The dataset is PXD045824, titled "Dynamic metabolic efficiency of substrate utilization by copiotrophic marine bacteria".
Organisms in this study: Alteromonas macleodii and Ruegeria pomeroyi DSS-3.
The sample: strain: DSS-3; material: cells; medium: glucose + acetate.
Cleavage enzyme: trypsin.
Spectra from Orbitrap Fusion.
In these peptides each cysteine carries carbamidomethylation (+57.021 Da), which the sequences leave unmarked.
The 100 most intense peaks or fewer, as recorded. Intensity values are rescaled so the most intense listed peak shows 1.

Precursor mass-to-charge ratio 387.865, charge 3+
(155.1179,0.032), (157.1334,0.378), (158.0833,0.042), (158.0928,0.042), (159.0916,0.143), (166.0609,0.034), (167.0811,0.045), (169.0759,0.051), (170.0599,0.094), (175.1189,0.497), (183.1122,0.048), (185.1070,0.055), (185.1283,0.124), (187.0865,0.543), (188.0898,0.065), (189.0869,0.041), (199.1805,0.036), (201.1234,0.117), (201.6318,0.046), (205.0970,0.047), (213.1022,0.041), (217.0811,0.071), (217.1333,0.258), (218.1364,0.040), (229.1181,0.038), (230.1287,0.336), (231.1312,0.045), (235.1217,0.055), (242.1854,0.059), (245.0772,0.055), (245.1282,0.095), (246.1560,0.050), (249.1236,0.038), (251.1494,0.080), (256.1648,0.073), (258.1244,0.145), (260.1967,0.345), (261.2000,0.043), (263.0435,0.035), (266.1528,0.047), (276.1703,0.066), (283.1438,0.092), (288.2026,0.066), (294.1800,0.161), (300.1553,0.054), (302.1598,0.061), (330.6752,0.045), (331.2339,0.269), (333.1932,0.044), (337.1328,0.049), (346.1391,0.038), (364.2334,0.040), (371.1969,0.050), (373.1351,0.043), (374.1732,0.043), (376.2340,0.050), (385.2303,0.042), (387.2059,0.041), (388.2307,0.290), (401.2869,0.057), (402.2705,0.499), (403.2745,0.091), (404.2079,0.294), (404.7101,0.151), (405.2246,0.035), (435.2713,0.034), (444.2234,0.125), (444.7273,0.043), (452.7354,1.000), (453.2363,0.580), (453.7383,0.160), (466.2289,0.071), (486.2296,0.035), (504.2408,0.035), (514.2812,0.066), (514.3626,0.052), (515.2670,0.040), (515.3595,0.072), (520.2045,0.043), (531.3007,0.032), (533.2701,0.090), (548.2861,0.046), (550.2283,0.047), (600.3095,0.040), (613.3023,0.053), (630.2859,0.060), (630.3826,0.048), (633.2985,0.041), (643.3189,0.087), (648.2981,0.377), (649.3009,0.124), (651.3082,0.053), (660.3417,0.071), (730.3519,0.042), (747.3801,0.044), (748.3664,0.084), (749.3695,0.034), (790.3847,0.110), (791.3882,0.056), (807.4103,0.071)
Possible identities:
1. AWPFEEARR (prob. 0.99)
Formula: C53H76N16O14; Share of listed intensity explained: 39%; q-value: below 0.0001; Source protein: Lysine--tRNA ligase (lysS, Q5LW87); Species: Ruegeria pomeroyi; Neutral mass: 1160.573 Da; Order taken from the database: A1-W2, A7-R8
Fragment annotation: 158.0928 = y1-NH3 | 159.0916 = Imm-W | 175.1189 = y1 | 201.6318 = y3 2+ | 230.1287 = a2 | 231.1312 = a2 isotope | 258.1244 = b2 | 266.1528 = y4 2+ | 302.1598 = y7 3+ | 330.6752 = y5 2+ | 374.1732 = internal PFE | 385.2303 = y3-NH3 | 404.2079 = y6 2+ | 404.7101 = y6 2+ isotope | 444.2234 = y7-NH3 2+ | 444.7273 = y7-NH3 2+ isotope | 452.7354 = y7 2+ | 453.2363 = y7 2+ isotope | 453.7383 = y7 2+ 2nd isotope | 486.2296 = internal EEAR | 531.3007 = y4 | 643.3189 = y5-NH3 | 660.3417 = y5 | 730.3519 = internal PFEEAR | 790.3847 = y6-NH3 | 791.3882 = y6-NH3 isotope | 807.4103 = y6
Looks chimeric with: KFGAEDLAALK, 3+, precursor 388.22. Ions: 260.1967 = y2 | 276.1703 = b2 | 331.2339 = y3 | 333.1932 = b3 | 402.2705 = y4 | 533.2701 = b5 | 630.3826 = y6 | 648.2981 = b6